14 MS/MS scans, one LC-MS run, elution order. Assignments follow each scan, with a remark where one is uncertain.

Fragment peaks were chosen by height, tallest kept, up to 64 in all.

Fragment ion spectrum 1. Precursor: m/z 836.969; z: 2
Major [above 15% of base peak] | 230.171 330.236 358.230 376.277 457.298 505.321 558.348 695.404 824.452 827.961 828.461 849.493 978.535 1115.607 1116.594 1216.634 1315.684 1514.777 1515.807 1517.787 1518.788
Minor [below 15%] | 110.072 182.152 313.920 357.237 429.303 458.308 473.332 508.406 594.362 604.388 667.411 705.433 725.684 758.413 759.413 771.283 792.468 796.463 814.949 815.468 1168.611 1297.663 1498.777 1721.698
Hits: {"[TMT6plex]-QVTHEGSTVEK[TMT6plex]": "99%"}
Intensity explained: 73%
Ions assigned:
- y1, 376.277
- y2, 505.321
- y3, 604.388
- y4, 705.433
- y5, 792.468
- y6, 849.493
- y7, 978.535
- y8, 1115.607
- y9, 1216.634
- b1, 358.230
- b2, 457.298
- b3, 558.348
- b4, 695.404
- b5, 824.452
- b9, 1168.611
- b10, 1297.663
- a1, 330.236
- a2, 429.303
- a4, 667.411
- prec-H2O++, 827.961
- prec-NH3++, 828.461
- immonium H, 110.072
- whole tag, 230.171

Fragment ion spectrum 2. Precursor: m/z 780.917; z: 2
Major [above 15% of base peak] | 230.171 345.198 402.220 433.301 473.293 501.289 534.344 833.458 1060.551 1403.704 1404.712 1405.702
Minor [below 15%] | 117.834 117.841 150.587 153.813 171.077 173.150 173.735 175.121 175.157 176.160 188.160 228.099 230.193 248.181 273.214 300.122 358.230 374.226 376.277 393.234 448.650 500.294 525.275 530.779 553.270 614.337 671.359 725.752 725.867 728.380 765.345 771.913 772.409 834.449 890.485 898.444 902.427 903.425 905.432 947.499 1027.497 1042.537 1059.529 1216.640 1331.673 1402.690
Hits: {"[TMT6plex]-DGVP[Oxidation]GGP[Oxidation]GETGK[TMT6plex]": "75%"}
Ions assigned:
- y1, 376.277
- y2, 433.301
- y3, 534.344
- y6, 833.458
- y7, 890.485
- y8, 947.499
- y9, 1060.551
- y9++, 530.779
- y11, 1216.640
- b1, 345.198
- b2, 402.220
- b3, 501.289
- b4, 614.337
- b5, 671.359
- b6, 728.380
- b8, 898.444
- b9, 1027.497
- y9-H2O, 1042.537
- a2, 374.226
- a3, 473.293
- prec-H2O++, 771.913
- prec-NH3++, 772.409
- int P[Oxidation]G, 171.077
- int P[Oxidation]GG, 228.099
- int P[Oxidation]GE, 300.122
- whole tag, 230.171

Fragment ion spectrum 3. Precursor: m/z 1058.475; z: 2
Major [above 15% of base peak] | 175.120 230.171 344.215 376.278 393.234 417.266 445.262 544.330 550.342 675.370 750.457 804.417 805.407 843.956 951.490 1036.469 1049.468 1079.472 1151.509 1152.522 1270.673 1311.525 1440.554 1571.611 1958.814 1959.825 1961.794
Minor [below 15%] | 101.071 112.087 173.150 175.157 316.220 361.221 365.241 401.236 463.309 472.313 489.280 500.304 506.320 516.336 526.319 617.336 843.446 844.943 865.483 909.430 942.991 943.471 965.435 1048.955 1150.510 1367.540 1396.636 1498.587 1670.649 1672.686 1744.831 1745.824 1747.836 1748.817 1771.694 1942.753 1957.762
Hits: {"[TMT6plex]-NTVMEC[Carbamidomethyl]DAC[Carbamidomethyl]GMQQSVR isolated at M+1": "99%"}
Intensity explained: 61% | Source protein: Cartilage oligomeric matrix protein (COMP, P49747)
Ions assigned:
- y1, 175.120
- y3, 361.221
- y4, 489.280
- y5, 617.336
- y7, 805.407
- y8, 965.435
- y9, 1036.469
- y10, 1151.509
- y11, 1311.525
- y12, 1440.554
- y13, 1571.611
- b1, 344.215
- b2, 445.262
- b3, 544.330
- b4, 675.370
- b5, 804.417
- b7, 1079.472
- b8, 1150.510
- b11, 1498.587
- b3-H2O, 526.319
- a1, 316.220
- a2, 417.266
- a3, 516.336
- prec-H2O++, 1048.955
- prec-NH3++, 1049.468
- immonium Q, 101.071
- immonium R-NH3, 112.087
- whole tag, 230.171
- y10 isotope, 1152.522

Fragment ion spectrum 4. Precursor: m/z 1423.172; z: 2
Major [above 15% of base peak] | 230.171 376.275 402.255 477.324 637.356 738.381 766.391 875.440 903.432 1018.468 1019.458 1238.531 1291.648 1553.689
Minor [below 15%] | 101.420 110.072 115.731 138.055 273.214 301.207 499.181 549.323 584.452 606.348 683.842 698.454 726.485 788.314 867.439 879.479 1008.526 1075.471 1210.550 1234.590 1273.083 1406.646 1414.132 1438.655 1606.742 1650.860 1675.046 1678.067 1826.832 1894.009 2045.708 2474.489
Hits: {"[TMT6plex]-ATFGC[Carbamidomethyl]HDGYSLDGPEEIEC[Carbamidomethyl]TK[TMT6plex] isolated at M+1": "99%"}
Intensity explained: 82% | Source protein: Beta-2-glycoprotein 1 (APOH, P02749)
Ions assigned:
- y1, 376.275
- y2, 477.324
- y3, 637.356
- y4, 766.391
- y5, 879.479
- y6, 1008.526
- y9, 1291.648
- y10, 1406.646
- y14, 1826.832
- b1, 301.207
- b2, 402.255
- b3, 549.323
- b4, 606.348
- b6, 903.432
- b7, 1018.468
- b8, 1075.471
- b9, 1238.531
- b11, 1438.655
- b12, 1553.689
- a1, 273.214
- a6, 875.440
- a9, 1210.550
- prec-NH3++, 1414.132
- immonium H, 110.072
- whole tag, 230.171

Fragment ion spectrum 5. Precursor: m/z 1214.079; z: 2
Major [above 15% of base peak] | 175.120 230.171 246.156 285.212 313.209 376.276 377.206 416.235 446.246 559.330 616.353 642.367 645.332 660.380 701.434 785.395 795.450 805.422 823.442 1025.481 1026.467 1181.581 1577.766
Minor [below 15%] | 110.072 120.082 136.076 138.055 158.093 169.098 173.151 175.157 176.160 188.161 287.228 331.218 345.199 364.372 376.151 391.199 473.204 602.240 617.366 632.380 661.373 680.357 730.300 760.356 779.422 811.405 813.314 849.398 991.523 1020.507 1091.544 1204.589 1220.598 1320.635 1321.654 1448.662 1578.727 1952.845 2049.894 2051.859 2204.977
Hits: {"[TMT6plex]-M[Oxidation]PPYDEQTQAFIDAAQEAR isolated at M+1": "85%"}
Intensity explained: 40% | Source protein: Glucosidase 2 subunit beta (PRKCSH, P14314)
Ions assigned:
- y1, 175.120
- y2, 246.156
- y6, 645.332
- y7, 760.356
- y9, 1020.507
- y10, 1091.544
- y12, 1320.635
- y14, 1577.766
- y18++, 1025.481
- b1, 377.206
- b5, 849.398
- y1-NH3, 158.093
- prec-CH4SO++, 1181.581
- prec-H2O++, 1204.589
- int PYD, 376.151
- int PPYD, 473.204
- int PPYDEQ, 730.300
- immonium F, 120.082
- immonium Y, 136.076
- whole tag, 230.171

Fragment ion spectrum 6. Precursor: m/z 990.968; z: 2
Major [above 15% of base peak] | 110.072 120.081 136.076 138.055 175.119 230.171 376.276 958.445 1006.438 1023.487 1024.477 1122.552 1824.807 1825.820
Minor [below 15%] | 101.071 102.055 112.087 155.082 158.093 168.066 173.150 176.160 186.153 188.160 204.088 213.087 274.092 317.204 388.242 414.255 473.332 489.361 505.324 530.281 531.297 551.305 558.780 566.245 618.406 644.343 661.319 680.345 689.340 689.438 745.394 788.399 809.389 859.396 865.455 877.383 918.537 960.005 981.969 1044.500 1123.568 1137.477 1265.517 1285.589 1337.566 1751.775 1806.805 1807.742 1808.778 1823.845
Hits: {"[TMT6plex]-PSTETYDVYC[Carbamidomethyl]FVDR": "80%"}
Ions assigned:
- y1, 175.119
- y7, 958.445
- y10, 1337.566
- b2, 414.255
- b4, 644.343
- b5, 745.394
- b7, 1023.487
- b8, 1122.552
- b13, 1806.805
- y1-NH3, 158.093
- prec-H2O++, 981.969
- immonium E, 102.055
- immonium R-NH3, 112.087
- immonium F, 120.081
- immonium Y, 136.076
- whole tag, 230.171

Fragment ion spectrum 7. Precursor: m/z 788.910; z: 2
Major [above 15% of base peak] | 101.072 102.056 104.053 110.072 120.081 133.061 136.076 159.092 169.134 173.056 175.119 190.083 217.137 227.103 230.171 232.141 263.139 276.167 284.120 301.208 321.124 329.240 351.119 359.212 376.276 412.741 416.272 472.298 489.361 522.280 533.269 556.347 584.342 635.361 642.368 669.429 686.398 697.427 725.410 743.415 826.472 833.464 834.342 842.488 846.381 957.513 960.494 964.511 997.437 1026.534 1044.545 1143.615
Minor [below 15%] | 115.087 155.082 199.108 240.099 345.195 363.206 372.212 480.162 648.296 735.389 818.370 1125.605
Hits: {"[TMT6plex]-VSPETVDSVIMGN": "99%"}
Intensity explained: 38% | Source protein: 3-ketoacyl-CoA thiolase, mitochondrial (ACAA2, P42765)
Ions assigned:
- y1, 133.061
- y2, 190.083
- y3, 321.124
- b1, 329.240
- b2, 416.272
- b4, 642.368
- b5, 743.415
- b6, 842.488
- b7, 957.513
- b8, 1044.545
- b9, 1143.615
- y2-NH3, 173.056
- b5-H2O, 725.410
- b8-H2O, 1026.534
- b9-H2O, 1125.605
- immonium E, 102.056
- immonium M, 104.053
- whole tag, 230.171

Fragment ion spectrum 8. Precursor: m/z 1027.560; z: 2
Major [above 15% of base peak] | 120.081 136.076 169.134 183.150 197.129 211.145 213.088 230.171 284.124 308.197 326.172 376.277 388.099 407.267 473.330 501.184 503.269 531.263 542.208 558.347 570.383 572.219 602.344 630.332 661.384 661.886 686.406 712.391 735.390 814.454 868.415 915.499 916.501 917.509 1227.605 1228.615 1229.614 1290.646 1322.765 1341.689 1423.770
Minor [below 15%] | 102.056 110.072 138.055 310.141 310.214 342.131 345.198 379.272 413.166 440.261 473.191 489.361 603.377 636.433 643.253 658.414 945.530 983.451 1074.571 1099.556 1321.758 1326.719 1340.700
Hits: {"[TMT6plex]-DGEVPPEEFSTFIK[TMT6plex] isolated at M+1": "90%"}
Intensity explained: 31% | Source protein: Peptidyl-prolyl cis-trans isomerase FKBP10 (FKBP10, Q96AY3)
Ions assigned:
- y1, 376.277
- y2, 489.361
- y3, 636.433
- y9, 1326.719
- y10, 1423.770
- y10++, 712.391
- b1, 345.198
- b3, 531.263
- b4, 630.332
- a3, 503.269
- int EVP, 326.172
- immonium E, 102.056
- immonium F, 120.081
- whole tag, 230.171

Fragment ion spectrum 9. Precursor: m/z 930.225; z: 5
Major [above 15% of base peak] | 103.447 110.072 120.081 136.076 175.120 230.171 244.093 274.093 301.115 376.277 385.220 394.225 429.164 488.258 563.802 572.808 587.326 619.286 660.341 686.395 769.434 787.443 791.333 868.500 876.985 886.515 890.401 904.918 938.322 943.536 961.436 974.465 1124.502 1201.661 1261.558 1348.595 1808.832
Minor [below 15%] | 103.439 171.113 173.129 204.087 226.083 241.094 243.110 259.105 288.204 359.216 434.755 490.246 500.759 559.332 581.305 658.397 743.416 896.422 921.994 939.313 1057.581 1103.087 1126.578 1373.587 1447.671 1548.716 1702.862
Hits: {"[TMT6plex]-EEVVTVGNSVN[Deamidated]EGLNQPTDDSC[Carbamidomethyl]FDPYTVSHYAVGDEWER isolated at M+2": "40%", "[TMT6plex]-EEVVTVGNSVNEGLN[Deamidated]QPTDDSC[Carbamidomethyl]FDPYTVSHYAVGDEWER isolated at M+2": "30%", "[TMT6plex]-EEVVTVGNSVNEGLNQPTDDSC[Carbamidomethyl]FDPYTVSHYAVGDEWER isolated at M+3": "15%", "[TMT6plex]-EEVVTVGNSVNEGLNQ[Deamidated]PTDDSC[Carbamidomethyl]FDPYTVSHYAVGDEWER isolated at M+2": "5%"}
Deamidation and a 13C precursor both add about 1 Da.
Source protein: Fibronectin (FN1, P02751)
Ions assigned (first sequence):
- y1, 175.120
- y3, 490.246
- y4, 619.286
- y6, 791.333
- y7, 890.401
- y8, 961.436
- y9, 1124.502
- y10, 1261.558
- y11, 1348.595
- y12, 1447.671
- y13, 1548.716
- y15, 1808.832
- y15++, 904.918
- y23++, 1373.587
- b1, 359.216
- b2, 488.258
- b3, 587.326
- b4, 686.395
- b5, 787.443
- b6, 886.515
- b7, 943.536
- b8, 1057.581
- b5-H2O, 769.434
- b6-H2O, 868.500
- a3, 559.332
- a4, 658.397
- int GL, 171.113
- int GNS-H2O, 241.094
- int NQ, 243.110
- int GNS, 259.105
- int PTDD, 429.164
- immonium H, 110.072
- immonium F, 120.081
- immonium Y, 136.076
- whole tag, 230.171

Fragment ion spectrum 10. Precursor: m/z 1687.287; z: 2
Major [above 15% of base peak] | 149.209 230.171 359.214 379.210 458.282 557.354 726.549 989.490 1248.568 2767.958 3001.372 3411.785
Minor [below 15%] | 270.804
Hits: {"[TMT6plex]-EVVTSEDGSDC[Carbamidomethyl]PEAM[Oxidation]DLGTLSGIGTLDGFR": "45%", "[TMT6plex]-EVVTSEDGSDC[Carbamidomethyl]P[Oxidation]EAMDLGTLSGIGTLDGFR": "15%"}
The peaks do not settle the modification site.
Ions assigned (first sequence):
- y3, 379.210
- b1, 359.214
- b2, 458.282
- b3, 557.354
- b7, 989.490
- b10, 1248.568
- whole tag, 230.171

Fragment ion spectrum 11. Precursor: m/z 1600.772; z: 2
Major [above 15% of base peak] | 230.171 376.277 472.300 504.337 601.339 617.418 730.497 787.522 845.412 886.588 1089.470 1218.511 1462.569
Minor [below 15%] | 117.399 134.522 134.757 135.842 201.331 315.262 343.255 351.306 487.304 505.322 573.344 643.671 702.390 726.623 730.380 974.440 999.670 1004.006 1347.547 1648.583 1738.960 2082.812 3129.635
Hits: {"[TMT6plex]-LEEEDEDEEDGESGC[Carbamidomethyl]TFLVGLIQK[TMT6plex] isolated at M+1": "99%"}
Intensity explained: 86% | Source protein: Calpain-2 catalytic subunit (CAPN2, P17655)
Ions assigned:
- y1, 376.277
- y2, 504.337
- y3, 617.418
- y4, 730.497
- y5, 787.522
- y6, 886.588
- y7, 999.670
- b1, 343.255
- b2, 472.300
- b3, 601.339
- b4, 730.380
- b5, 845.412
- b6, 974.440
- b7, 1089.470
- b8, 1218.511
- b9, 1347.547
- b10, 1462.569
- y2-NH3, 487.304
- a1, 315.262
- a3, 573.344
- a4, 702.390
- whole tag, 230.171

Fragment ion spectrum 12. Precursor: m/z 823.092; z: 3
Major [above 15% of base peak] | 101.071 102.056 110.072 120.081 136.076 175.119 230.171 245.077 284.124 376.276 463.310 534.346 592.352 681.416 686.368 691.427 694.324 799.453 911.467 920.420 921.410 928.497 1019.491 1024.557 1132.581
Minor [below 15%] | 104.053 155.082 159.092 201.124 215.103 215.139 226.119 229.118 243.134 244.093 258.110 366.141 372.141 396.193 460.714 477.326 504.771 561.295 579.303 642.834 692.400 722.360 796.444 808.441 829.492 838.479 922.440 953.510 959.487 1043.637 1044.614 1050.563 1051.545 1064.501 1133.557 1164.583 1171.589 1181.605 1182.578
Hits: {"[TMT6plex]-YADDPEVLFYLDDFGTK[TMT6plex] isolated at M+1": "90%"}
Intensity explained: 50%
Ions assigned:
- y1, 376.276
- y2, 477.326
- y3, 534.346
- y4, 681.416
- y5, 796.444
- y6, 911.467
- y7, 1024.557
- b3, 579.303
- b4, 694.324
- b6, 920.420
- b7, 1019.491
- b8, 1132.581
- b3-H2O, 561.295
- int EV-CO, 201.124
- int EV, 229.118
- immonium E, 102.056
- immonium F, 120.081
- immonium Y, 136.076
- whole tag, 230.171

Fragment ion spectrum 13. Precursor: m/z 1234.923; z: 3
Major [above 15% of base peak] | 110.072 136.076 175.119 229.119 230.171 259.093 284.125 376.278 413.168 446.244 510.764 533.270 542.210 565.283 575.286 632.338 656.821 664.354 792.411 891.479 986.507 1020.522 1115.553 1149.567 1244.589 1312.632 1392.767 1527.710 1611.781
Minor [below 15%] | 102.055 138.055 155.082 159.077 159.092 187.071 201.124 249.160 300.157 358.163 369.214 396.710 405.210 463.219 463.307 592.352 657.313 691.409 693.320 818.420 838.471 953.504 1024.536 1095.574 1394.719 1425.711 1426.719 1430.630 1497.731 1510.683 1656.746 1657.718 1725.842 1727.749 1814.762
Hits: {"[TMT6plex]-DGYVQVEEYIADLYSAEPGEEEPAWVQTER isolated at M+1": "99%"}
Intensity explained: 74% | Source protein: Reticulocalbin-3 (RCN3, Q96D15)
Ions assigned:
- y1, 175.119
- y3, 405.210
- y4, 533.270
- y5, 632.338
- y6, 818.420
- y8, 986.507
- y9, 1115.553
- y10, 1244.589
- y13, 1527.710
- y14, 1656.746
- b3, 565.283
- b4, 664.354
- b5, 792.411
- b6, 891.479
- b7, 1020.522
- b8, 1149.567
- b9, 1312.632
- b10, 1425.711
- b12, 1611.781
- y13-NH3, 1510.683
- int PG, 155.082
- int SA, 159.077
- int AD, 187.071
- int VE-CO, 201.124
- int VE, 229.119
- int EE, 259.093
- int EPG, 284.125
- int IAD, 300.157
- int VEE, 358.163
- int EPGE, 413.168
- int YIAD, 463.219
- int PGEEE, 542.210
- immonium E, 102.055
- immonium Y, 136.076
- immonium W, 159.092
- whole tag, 230.171
- b10 isotope, 1426.719

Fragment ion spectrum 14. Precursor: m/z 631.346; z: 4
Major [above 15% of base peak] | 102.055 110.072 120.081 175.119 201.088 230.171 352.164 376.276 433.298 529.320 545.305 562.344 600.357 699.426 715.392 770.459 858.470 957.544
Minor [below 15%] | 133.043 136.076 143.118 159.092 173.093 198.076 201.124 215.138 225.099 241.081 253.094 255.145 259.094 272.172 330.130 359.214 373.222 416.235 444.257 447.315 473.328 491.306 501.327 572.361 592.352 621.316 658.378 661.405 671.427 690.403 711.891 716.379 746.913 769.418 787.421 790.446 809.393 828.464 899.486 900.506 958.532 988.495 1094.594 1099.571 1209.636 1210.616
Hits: {"[TMT6plex]-EGLAVAEEALVDHVAELTATPR isolated at M+2": "99%"}
Intensity explained: 68% | Source protein: Unconventional myosin-Ig (MYO1G, B0I1T2)
Ions assigned:
- y1, 175.119
- y2, 272.172
- y3, 373.222
- y4, 444.257
- y5, 545.305
- y6, 658.378
- y7, 787.421
- y8, 858.470
- y9, 957.544
- y10, 1094.594
- y11, 1209.636
- y14++, 746.913
- b1, 359.214
- b2, 416.235
- b3, 529.320
- b4, 600.357
- b5, 699.426
- b6, 770.459
- b9, 1099.571
- y2-NH3, 255.145
- y7-H2O, 769.418
- a3, 501.327
- a4, 572.361
- a5, 671.427
- int TA, 173.093
- int AE, 201.088
- int LT, 215.138
- int DH-CO, 225.099
- int EE-H2O, 241.081
- int DH, 253.094
- int EE, 259.094
- int AEE, 330.130
- int VDH, 352.164
- immonium E, 102.055
- immonium H, 110.072
- whole tag, 230.171

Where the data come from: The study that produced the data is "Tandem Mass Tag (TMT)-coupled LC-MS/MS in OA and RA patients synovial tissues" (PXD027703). Biological source: Homo sapiens. Quantitative proteomics comparing synovial tissue from rheumatoid arthritis and osteoarthritis patients undergoing joint replacement. Patient samples were pooled into three groups per disease, TMT-labelled, combined into one multiplex and fractionated by high pH reversed phase; each run is one fraction of the mixed sample. Experimental condition: run type: fraction series; material: synovial tissue; mixed groups: rheumatoid arthritis pools and osteoarthritis pools; extract: high pH reversed-phase peptide fraction. The protein sample was treated with trypsin for digestion. Spectra from Q Exactive, fragmentation method HCD.